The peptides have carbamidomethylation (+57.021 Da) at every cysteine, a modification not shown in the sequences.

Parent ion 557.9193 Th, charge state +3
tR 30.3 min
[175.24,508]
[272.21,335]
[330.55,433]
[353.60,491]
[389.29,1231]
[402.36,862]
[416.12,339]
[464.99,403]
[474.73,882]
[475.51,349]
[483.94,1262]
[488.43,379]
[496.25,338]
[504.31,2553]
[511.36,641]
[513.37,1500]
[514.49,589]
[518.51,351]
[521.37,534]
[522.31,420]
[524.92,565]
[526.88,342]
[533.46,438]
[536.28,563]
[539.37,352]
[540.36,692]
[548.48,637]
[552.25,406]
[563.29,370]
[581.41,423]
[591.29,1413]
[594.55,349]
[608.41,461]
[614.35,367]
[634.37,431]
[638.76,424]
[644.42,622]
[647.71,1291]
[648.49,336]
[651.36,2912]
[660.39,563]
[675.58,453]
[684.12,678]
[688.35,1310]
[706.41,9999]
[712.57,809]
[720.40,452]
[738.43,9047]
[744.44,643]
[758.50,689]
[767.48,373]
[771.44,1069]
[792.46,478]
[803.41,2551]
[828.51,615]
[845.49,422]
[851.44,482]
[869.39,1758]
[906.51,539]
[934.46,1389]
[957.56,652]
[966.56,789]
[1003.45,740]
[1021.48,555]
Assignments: 175.24 (y1 +R); 389.29 (y3 +VD); 504.31 (y4 +D); 651.36 (y5 +F); 738.43 (y6 +S); 869.39 (y7 +M); 966.56 (y8 +P); 483.94 (y8(2+)); 591.29 (b5); 706.41 (b6 +D); 803.41 (b7 +P); 402.36 (b7(2+)); 934.46 (b8 +M); 1021.48 (b9 +S); 511.36 (b9(2+)); 272.21 (y2-18); 634.37 (y5-17); 720.40 (y6-18); 851.44 (y7-18); 474.73 (y8-18(2+)); 688.35 (b6-18); 1003.45 (b9-18)
Peptide call: AREYADPMSFDVDR, probability 0.99
Elemental formula: C71H106N20O25S
Monoisotopic mass: 1670.7359 Da
Precursor mass error: +0.1 ppm
Intensity explained: 65%
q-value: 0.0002
Order taken from the database: A1-A5, V12-D13

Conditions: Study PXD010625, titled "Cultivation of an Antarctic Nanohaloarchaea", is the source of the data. Recorded for this sample: run type: fraction series; organism: Candidatus Nanohaloarchaeum antarcticus with Halorubrum lacusprofundi (enrichment co-culture); material: cells (whole cell protein extract); extract: SDS-PAGE gel slice, in-gel trypsin digest; fraction: gel slice 95-175 kDa. The enzyme used for digestion was trypsin. Instrument = Orbitrap Fusion Lumos. The fragment scans are low resolution (about ±0.5 m/z).